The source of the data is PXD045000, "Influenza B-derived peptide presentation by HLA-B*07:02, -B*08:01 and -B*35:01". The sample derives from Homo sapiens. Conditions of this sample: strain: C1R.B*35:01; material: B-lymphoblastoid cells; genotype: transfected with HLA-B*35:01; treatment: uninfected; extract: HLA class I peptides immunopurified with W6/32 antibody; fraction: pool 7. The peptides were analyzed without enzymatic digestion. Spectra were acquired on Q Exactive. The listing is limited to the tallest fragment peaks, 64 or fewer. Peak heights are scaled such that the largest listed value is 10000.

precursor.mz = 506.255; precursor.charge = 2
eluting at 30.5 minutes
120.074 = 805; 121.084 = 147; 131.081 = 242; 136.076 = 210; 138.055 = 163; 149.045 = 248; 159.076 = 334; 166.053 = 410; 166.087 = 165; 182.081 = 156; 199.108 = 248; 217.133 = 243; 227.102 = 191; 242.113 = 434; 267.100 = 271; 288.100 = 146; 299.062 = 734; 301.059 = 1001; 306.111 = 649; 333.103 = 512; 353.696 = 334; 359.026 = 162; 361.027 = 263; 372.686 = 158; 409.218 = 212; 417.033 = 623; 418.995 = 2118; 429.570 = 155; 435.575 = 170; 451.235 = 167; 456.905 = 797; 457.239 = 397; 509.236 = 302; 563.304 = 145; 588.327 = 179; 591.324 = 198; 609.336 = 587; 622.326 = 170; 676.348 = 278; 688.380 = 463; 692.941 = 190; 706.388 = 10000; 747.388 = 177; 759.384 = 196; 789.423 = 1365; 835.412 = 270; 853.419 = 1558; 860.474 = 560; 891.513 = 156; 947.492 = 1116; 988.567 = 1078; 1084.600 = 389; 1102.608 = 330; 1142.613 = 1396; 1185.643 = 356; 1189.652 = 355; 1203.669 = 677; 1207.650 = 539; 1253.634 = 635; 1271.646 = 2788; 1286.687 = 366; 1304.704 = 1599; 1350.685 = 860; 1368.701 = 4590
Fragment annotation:
* 166.087 = y1 +F
* 409.218 = y3 +RS
* 609.336 = y5 +TV
* 706.388 = y6 +P
* 353.696 = y6(2+)
* 853.419 = y7 +M(+15.99)
* 159.076 = b2 +SA
* 306.111 = b3 +M(+15.99)
* 759.384 = b7
* 591.324 = y5-H2O
* 688.380 = y6-H2O
* 789.423 = y7-CH4SO
* 835.412 = y7-H2O
* 242.113 = b3-CH4SO
* 288.100 = b3-H2O
* 131.081 = a2
Shortlist:
#1 SAM(+15.99)PTVRSF (very strong, 99%)
Modified residues: oxidation on M3; Monoisotopic mass: 1010.4855 Da; Share of listed intensity explained: 37%; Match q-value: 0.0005; Protein match: Antigen peptide transporter 1 (TAP1, Q03518); Residues: 372-380; Neutral mass: 1010.495 Da